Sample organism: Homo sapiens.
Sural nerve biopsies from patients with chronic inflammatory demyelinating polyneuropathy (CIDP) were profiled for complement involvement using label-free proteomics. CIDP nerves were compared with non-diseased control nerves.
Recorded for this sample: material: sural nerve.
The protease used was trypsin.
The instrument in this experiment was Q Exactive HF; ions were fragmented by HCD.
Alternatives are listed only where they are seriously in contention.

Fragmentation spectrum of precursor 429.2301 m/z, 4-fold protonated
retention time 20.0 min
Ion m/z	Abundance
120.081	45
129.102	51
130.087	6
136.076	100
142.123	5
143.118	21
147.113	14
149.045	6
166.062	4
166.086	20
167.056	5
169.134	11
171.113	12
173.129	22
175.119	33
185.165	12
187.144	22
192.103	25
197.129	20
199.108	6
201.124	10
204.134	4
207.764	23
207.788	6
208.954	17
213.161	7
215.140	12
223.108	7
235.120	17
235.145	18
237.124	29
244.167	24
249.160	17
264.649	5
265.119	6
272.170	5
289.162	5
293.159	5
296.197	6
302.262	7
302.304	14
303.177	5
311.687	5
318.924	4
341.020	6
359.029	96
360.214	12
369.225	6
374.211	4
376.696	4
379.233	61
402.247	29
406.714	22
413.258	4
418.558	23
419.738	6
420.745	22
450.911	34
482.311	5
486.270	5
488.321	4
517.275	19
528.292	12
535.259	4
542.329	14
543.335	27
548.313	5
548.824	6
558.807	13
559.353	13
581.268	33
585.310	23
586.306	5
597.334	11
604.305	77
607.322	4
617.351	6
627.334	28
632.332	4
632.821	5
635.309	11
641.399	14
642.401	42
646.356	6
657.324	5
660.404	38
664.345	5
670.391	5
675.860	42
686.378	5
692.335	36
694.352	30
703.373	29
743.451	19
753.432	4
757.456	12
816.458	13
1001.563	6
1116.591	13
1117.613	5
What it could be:
  VYTPHDGKLVSDINR	0.99
Elemental formula: C75H120N22O24; Explained intensity: 28%; Backbone bonds with an ion: 10 of 14; Protein: Spectrin beta chain, erythrocytic (SPTB, P11277); Organism: Homo sapiens; Precursor neutral mass: 1712.891 Da
Assignments: imm(Y) (136.08) | y1 (175.12) | a2 (235.15) | y2 (289.16) | y3 (402.25) | y11+++ (418.56) | y12+++ (450.91) | y4 (517.28) | internal PHDGK (535.26) | y10++ (558.81) | y5 (604.31) | y11++ (627.33) | y12++ (675.86) | y6 (703.37) | y7 (816.46)